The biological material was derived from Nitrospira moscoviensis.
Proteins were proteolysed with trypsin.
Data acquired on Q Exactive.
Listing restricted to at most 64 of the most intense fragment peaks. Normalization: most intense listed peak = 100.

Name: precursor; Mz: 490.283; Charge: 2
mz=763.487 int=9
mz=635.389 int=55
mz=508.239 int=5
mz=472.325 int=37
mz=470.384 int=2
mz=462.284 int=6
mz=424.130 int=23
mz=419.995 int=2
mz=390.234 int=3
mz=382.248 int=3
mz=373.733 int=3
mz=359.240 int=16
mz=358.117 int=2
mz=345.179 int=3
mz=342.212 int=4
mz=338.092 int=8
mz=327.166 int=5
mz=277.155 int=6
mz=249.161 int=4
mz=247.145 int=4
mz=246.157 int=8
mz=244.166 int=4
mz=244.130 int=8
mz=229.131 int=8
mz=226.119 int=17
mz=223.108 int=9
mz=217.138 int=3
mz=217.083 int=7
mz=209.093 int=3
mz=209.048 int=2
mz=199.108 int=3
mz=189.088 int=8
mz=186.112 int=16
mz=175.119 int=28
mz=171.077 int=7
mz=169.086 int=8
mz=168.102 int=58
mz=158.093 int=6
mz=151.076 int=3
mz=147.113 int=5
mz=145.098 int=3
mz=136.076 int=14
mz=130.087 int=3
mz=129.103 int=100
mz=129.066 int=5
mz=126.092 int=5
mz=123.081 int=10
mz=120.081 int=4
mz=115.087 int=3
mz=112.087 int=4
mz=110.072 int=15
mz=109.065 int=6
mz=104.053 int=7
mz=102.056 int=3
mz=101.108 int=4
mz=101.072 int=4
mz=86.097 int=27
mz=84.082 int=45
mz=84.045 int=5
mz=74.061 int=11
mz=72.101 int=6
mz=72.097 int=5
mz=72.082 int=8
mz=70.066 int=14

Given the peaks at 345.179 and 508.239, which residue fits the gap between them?
The residue mass of tyrosine (Y) is 163.063, which matches the gap of 163.060.

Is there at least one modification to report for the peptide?
No, nothing to report.

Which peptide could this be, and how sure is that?
TDKYIIAR (confident, 99%)

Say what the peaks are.
a1 74.061 | imm. K-NH3 84.082 | imm. L/I 86.097 | imm. K 101.108 | imm. R-NH3 112.087 | imm. Y 136.076 | y1-NH3 158.093 | y1 175.119 | a2 189.088 | b2 217.083 | y2-NH3 229.131 | y2 246.157 | b3-H2O 327.166 | y3-NH3 342.212 | b3 345.179 | y3 359.240 | y6-NH3 2+ 373.733 | y6 2+ 382.248 | y4 472.325 | b4 508.239 | y5 635.389 | y6 763.487